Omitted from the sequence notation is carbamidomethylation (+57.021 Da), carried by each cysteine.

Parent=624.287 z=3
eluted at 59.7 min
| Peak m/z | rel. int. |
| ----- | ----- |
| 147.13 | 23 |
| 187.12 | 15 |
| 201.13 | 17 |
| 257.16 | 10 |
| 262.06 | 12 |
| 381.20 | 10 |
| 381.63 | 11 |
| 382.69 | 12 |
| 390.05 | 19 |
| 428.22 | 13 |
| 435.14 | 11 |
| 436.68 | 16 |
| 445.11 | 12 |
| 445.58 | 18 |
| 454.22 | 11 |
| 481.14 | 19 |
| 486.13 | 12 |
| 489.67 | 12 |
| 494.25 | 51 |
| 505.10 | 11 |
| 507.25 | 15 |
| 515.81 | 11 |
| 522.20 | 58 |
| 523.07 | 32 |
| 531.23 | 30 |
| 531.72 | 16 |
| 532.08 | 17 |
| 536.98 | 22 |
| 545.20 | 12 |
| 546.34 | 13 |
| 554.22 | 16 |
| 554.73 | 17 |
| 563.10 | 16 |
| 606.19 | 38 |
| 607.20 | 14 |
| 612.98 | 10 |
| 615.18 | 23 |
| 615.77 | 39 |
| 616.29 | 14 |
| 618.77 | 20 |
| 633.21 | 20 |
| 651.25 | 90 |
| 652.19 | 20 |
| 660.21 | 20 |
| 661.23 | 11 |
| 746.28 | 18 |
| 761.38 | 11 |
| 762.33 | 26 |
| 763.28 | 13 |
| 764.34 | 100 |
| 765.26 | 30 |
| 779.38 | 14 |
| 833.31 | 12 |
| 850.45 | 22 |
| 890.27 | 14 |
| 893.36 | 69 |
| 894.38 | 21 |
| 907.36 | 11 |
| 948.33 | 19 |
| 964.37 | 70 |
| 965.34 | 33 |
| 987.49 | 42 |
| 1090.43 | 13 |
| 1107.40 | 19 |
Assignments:
y1 +K	147.13
y3 +CQ	435.14
y4 +S	522.20
y5 +E	651.25
y6 +L	764.34
y6^2	382.69
y7 +E	893.36
y8 +A	964.37
b2 +QK	257.16
b6	779.38
b7 +Q	907.36
b7^2	454.22
b8^2 +A	489.67
b9 +E	1107.40
b9^2	554.73
y5-H2O	633.21
y6-H2O	746.28
b4-H2O	531.23
b6-H2O	761.38
b6-NH3	762.33
b9-H2O^2	545.20
y5 M+1	652.19
b6-NH3 M+1	763.28
y6 M+1	765.26
y7 M+1	894.38
y8 M+1	965.34
Peptide: QKYEETQAELESCQK
Conf.: 0.99
Modified residues: only the fixed ones
Theoretical neutral mass: 1869.8415 Da
Matched intensity: 52%
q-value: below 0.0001
Source protein: Myosin-8 (Myh8, P13542)
Location: 1461-1475
Observed mass: 1869.839 Da
Order not shown by the fragments: Q1-K2, Y3-T6, C13-Q14

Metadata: The biological material was derived from Mus musculus. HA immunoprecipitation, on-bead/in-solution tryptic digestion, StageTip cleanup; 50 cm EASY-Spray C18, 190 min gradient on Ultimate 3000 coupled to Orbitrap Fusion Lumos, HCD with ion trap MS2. Peptides were produced with trypsin as the protease. MS instrument: Orbitrap Fusion Lumos | fragmentation: HCD. Low-resolution MS/MS; allow 0.5 m/z on fragment masses.